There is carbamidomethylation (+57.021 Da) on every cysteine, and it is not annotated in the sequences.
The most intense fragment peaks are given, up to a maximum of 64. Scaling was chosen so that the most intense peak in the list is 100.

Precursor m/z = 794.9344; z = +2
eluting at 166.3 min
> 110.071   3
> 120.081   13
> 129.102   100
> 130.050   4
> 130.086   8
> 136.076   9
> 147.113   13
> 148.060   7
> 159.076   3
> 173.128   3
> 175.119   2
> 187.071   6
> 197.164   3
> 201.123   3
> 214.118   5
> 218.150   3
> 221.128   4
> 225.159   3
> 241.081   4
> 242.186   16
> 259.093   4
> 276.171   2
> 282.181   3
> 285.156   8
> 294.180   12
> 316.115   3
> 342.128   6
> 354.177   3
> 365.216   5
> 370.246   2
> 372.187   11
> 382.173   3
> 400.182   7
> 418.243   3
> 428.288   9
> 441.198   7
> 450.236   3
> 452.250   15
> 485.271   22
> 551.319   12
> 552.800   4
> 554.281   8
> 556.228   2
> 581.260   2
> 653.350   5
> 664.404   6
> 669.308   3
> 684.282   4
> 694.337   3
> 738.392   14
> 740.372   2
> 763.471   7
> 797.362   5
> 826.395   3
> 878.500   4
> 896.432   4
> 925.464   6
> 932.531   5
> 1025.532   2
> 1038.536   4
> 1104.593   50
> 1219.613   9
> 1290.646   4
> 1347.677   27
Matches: {"LKGADPEDVIVSAFK": 0.99}
Elemental formula: C72H117N17O23 | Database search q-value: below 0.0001 | Observed mass: 1587.854 Da | Stretches of unproven order: P6-E7
Fragment matches:
* 147.113 = y1
* 294.180 = y2
* 365.216 = y3
* 452.250 = y4
* 551.319 = y5
* 664.404 = y6
* 763.471 = y7
* 878.500 = y8
* 1104.593 = y10
* 552.800 = y10++
* 1219.613 = y11
* 1290.646 = y12
* 1347.677 = y13
* 738.392 = y14++
* 242.186 = b2
* 370.246 = b4
* 485.271 = b5
* 826.395 = b8
* 925.464 = b9
* 1038.536 = b10
* 129.102 = y1-H2O
* 130.086 = y1-NH3
* 276.171 = y2-H2O
* 225.159 = b2-NH3
* 282.181 = b3-NH3
* 694.337 = b7-NH3
* 159.076 = int SA
* 187.071 = int AD
* 342.128 = int DPE
* 372.187 = int KGAD
* 441.198 = int PEDV
* 554.281 = int PEDVI
* 653.350 = int PEDVIV
* 120.081 = imm(F)

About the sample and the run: This sample is of Danio rerio origin. Sample details: material: whole brain homogenate. Proteins were subjected to digestion with trypsin. Measured on Q Exactive.